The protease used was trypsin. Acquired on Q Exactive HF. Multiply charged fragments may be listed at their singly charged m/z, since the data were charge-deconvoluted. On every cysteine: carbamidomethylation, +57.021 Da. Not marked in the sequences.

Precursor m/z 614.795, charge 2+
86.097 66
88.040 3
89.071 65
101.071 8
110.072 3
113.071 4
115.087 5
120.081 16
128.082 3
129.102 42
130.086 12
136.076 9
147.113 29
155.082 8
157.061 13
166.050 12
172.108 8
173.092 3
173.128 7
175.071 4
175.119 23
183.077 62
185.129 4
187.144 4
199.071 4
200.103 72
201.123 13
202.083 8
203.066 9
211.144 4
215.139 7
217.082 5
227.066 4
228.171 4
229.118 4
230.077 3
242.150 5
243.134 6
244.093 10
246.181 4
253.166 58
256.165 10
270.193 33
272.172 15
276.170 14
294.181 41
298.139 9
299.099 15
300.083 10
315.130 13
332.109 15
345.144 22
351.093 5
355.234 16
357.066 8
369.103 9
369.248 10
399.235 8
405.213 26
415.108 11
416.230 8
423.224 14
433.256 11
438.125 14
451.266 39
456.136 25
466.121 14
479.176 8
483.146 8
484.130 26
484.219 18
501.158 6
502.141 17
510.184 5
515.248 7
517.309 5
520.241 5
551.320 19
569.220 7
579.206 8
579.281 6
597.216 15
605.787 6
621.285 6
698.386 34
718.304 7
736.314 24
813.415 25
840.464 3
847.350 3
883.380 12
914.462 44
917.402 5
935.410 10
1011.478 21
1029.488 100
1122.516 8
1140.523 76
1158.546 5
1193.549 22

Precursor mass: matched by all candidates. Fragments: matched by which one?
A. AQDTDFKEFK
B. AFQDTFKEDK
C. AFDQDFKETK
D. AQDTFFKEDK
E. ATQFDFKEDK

(A)
Series b and y, matched ions: 13 for A, 3 for B, 2 for C, 9 for D and 4 for E.

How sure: 0.99
Fragment matches: 88.040 D immonium; 101.071 Q immonium; 120.081 F immonium; 129.102 y1-H2O+; 130.086 y1-NH3+; 147.113 y1+; 172.108 a2+; 183.077 b2-NH3+; 199.071 internal DT-H2O; 200.103 b2+; 217.082 internal DT; 244.093 internal QD; 276.170 y2-H2O+; 294.181 y2+; 315.130 b3+; 332.109 internal DTD; 345.144 internal QDT; 405.213 y3-H2O+; 423.224 y3+; 479.176 internal DTDF; 515.248 y8++; 520.241 internal DFKE; 551.320 y4+; 579.281 y9++; 605.787 p-H2O++; 698.386 y5+; 813.415 y6+; 914.462 y7+; 917.402 b8-H2O+; 935.410 b8+; 1011.478 y8-H2O+; 1029.488 y8+; 1140.523 y9-NH3+